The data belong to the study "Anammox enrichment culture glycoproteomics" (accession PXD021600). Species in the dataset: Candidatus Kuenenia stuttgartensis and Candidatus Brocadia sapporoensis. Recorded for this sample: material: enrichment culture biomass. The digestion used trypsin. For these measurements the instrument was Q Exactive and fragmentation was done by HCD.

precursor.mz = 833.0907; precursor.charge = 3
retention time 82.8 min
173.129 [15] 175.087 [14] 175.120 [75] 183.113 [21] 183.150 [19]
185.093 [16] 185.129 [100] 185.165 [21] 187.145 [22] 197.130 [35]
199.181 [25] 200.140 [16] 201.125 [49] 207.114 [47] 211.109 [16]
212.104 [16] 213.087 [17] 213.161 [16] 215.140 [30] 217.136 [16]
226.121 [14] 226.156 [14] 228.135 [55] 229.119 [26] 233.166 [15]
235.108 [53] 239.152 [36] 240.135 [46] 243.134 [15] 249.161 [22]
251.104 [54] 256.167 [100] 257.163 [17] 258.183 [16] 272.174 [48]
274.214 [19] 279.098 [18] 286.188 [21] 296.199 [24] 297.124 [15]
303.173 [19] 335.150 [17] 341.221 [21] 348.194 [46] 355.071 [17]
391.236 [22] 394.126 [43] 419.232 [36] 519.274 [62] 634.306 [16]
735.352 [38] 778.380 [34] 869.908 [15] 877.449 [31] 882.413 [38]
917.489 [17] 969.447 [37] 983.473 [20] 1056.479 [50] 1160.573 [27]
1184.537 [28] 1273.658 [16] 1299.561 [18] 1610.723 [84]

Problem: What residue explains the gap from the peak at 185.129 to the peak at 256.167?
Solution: Observed difference: 71.038. Matching residue: alanine (A). Residue mass: 71.037.

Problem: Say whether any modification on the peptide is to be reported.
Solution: Yes, namely carbamidomethylation on C21.

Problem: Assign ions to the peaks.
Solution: 175.120 -> y1 +R | 335.150 -> y2 +C(+57.02) | 519.274 -> y4 +AL | 634.306 -> y5 +D | 735.352 -> y6 +T | 882.413 -> y7 +F | 969.447 -> y8 +S | 1056.479 -> y9 +S | 1184.537 -> y10 +Q | 1299.561 -> y11 +D | 1610.723 -> y14 +PDV | 869.908 -> y15++ +K | 983.473 -> y17++ +VQ | 185.129 -> b2 +AI | 256.167 -> b3 +A | 419.232 -> b4 +Y | 391.236 -> a4 | 341.221 -> int IVQ | 348.194 -> int IAY

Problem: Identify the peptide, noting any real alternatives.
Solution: AIAYIVQKPDVDQSSFTDALC(+57.02)R [99%]